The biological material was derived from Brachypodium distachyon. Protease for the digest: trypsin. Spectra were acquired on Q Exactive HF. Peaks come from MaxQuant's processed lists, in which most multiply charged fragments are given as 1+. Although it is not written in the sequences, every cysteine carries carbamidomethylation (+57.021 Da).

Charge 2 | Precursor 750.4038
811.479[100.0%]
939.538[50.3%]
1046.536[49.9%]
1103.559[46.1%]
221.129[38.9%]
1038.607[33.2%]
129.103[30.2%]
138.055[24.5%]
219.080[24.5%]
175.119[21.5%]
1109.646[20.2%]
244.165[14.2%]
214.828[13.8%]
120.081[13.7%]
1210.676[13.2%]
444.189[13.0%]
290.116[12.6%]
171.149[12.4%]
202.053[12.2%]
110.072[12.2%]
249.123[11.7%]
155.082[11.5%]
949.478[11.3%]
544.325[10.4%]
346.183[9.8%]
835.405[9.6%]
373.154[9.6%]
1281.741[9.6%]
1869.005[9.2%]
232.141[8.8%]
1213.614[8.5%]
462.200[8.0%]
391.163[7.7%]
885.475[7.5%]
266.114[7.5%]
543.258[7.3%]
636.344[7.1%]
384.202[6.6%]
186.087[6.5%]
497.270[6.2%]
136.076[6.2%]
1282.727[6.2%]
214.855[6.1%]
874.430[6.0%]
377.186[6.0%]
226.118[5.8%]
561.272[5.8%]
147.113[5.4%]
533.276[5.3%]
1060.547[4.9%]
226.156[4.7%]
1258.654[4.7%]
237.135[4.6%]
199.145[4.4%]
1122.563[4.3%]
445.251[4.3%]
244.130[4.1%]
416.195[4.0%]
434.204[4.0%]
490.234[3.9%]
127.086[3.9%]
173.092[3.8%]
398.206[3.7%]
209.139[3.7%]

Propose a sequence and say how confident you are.
AM(ox)ATAVQPAVVVGGGR, firm, 99%

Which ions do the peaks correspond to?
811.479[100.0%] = y9
939.538[50.3%] = y10
1046.536[49.9%] = ?
1103.559[46.1%] = ?
221.129[38.9%] = ?
1038.607[33.2%] = y11
129.103[30.2%] = ?
138.055[24.5%] = ?
219.080[24.5%] = b2
175.119[21.5%] = y1
1109.646[20.2%] = y12
244.165[14.2%] = ?
214.828[13.8%] = ?
120.081[13.7%] = ?
1210.676[13.2%] = y13
444.189[13.0%] = b5-18
290.116[12.6%] = b3
171.149[12.4%] = internal VV-28
202.053[12.2%] = ?
110.072[12.2%] = ?
249.123[11.7%] = ?
155.082[11.5%] = b2-64
949.478[11.3%] = ?
544.325[10.4%] = y6
346.183[9.8%] = y4
835.405[9.6%] = ?
373.154[9.6%] = b4-18
1281.741[9.6%] = y14
1869.005[9.2%] = ?
232.141[8.8%] = y2
1213.614[8.5%] = ?
462.200[8.0%] = b5
391.163[7.7%] = b4
885.475[7.5%] = ?
266.114[7.5%] = ?
543.258[7.3%] = b6-18
636.344[7.1%] = ?
384.202[6.6%] = ?
186.087[6.5%] = ?
497.270[6.2%] = b6-64
136.076[6.2%] = ?
1282.727[6.2%] = ?
214.855[6.1%] = ?
874.430[6.0%] = ?
377.186[6.0%] = ?
226.118[5.8%] = b3-64
561.272[5.8%] = b6
147.113[5.4%] = ?
533.276[5.3%] = a6
1060.547[4.9%] = ?
226.156[4.7%] = ?
1258.654[4.7%] = ?
237.135[4.6%] = ?
199.145[4.4%] = internal VV
1122.563[4.3%] = ?
445.251[4.3%] = y5
244.130[4.1%] = internal ATA
416.195[4.0%] = ?
434.204[4.0%] = a5
490.234[3.9%] = ?
127.086[3.9%] = ?
173.092[3.8%] = internal AT
398.206[3.7%] = b5-64
209.139[3.7%] = ?

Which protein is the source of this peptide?
Uncharacterized protein (LOC100834027, I1I2E8), residues 44 to 59.

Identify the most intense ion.
The signal at m/z 811.479 corresponds to y9, namely the last 9 residues (PAVVVGGGR), charge 1+.

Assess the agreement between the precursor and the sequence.
Calculation gives m/z 750.4036, hence an error of +0.3 ppm.

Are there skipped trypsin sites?
The peptide contains none.